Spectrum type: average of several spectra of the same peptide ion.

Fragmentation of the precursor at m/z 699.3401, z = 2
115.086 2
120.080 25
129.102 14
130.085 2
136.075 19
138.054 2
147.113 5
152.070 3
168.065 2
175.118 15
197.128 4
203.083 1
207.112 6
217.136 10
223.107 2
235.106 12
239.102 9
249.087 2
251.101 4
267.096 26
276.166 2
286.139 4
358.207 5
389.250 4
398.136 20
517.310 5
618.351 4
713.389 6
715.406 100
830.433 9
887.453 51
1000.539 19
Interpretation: Y(diox)AMIGDPTGALTR
Match confidence: 99%
Mods: dioxidation on Y1
Formula: C59H96N16O21S
Calculated mass: 1396.6657 Da
Cleavages seen: 10 of 12
Protein's organism: Escherichia coli
Order taken from the database: Y1-A2, G9-A10
Peaks accounted for:
136.08,imm Y
168.07,a1
175.12,y1
203.08,int AM
239.10,a2
249.09,b2-H2O
267.10,b2
276.17,y2
286.14,int IGD
358.21,y7^2+
389.25,y3
398.14,b3
517.31,y5
618.35,y6
715.41,y7
830.43,y8
887.45,y9
1000.54,y10

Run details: Biological source: Escherichia coli. Spectra were acquired by HCD fragmentation.